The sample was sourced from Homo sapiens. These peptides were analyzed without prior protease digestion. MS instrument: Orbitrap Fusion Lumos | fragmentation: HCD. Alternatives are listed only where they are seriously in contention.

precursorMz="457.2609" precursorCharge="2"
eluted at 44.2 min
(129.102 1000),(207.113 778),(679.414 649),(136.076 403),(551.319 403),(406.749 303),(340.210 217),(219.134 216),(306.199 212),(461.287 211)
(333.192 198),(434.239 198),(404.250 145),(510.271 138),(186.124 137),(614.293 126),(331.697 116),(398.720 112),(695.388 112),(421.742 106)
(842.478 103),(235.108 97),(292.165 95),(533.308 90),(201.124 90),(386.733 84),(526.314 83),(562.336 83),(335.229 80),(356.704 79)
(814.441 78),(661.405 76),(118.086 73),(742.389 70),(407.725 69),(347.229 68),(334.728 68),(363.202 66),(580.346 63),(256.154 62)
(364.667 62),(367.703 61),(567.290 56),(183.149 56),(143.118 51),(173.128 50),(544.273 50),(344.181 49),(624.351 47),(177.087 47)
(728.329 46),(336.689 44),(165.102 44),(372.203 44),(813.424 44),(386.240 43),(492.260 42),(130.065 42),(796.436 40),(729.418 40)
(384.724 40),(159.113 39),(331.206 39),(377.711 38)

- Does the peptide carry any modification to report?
  No, none.

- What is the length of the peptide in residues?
  Residues: 8.

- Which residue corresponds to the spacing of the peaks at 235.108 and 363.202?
  Gap 128.094: lysine (K), residue mass 128.095.

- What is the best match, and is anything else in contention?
  1. AYKFGKTV | 0.99

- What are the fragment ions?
  - 118.086: y1
- 136.076: imm(Y)
- 186.124: internal-GK
- 201.124: y2-H2O
- 207.113: a2
- 219.134: y2
- 235.108: b2
- 292.165: internal-YK
- 331.206: y6-H2O++
- 331.697: y6-NH3++
- 333.192: internal-KFG
- 340.210: y6++
- 347.229: y3
- 363.202: b3
- 386.240: y4-H2O
- 398.720: b7++
- 404.250: y4
- 421.742: y7++
- 434.239: internal-FGKT
- 461.287: internal-KFGK
- 492.260: b4-H2O
- 510.271: b4
- 533.308: y5-H2O
- 551.319: y5
- 567.290: b5
- 661.405: y6-H2O
- 679.414: y6
- 695.388: b6
- 796.436: b7
- 842.478: y7

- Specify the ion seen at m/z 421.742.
  The peak at m/z 421.742 is the ion y7++, which here means the last 7 residues (YKFGKTV), charge 2+.

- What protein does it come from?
  Store-operated calcium entry-associated regulatory factor (SARAF, Q96BY9), residues 104 to 111.

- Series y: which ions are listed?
  y1, y2, y3, y4, y5, y6 and y7.

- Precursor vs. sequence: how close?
  That is an error of +0.4 ppm, since the calculated m/z is 457.2607.